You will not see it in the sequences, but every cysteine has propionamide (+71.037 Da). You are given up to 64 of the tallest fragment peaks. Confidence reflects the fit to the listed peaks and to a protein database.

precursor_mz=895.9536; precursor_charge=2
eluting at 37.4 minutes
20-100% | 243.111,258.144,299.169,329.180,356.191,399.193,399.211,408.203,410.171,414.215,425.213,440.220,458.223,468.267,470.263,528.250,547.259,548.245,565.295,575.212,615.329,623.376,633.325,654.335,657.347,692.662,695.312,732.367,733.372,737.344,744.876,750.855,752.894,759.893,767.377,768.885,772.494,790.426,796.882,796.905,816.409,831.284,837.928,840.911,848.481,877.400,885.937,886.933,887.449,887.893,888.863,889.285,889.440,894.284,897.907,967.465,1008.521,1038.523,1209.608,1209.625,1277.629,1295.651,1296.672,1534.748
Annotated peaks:
| m/z | ion |
|---|---|
| 258.144 | y3 +PAA |
| 329.180 | y4 +A |
| 458.223 | y5 +E |
| 654.335 | y7 +PV |
| 1008.521 | y10 +EPK |
| 1295.651 | y13 +SAE |
| 1534.748 | y16 +PAA |
| 425.213 | b5 |
| 767.377 | b16^2 |
| 440.220 | y5-H2O |
| 1277.629 | y13-H2O |
| 886.933 | precursor-H2O^2 |
| 887.449 | precursor-NH3^2 |
| 565.295 | int PVEAPA |
Call: AQGPAASAEEPKPVEAPAA, 0.55; alternatively anything else, 0.45

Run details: The sample material stems from Homo sapiens. Experimental condition: material: cerebral cortex; clinical group: Alzheimer disease; extract: sarkosyl-insoluble fraction. Peptides were produced with trypsin as the protease. Instrument = timsTOF Pro.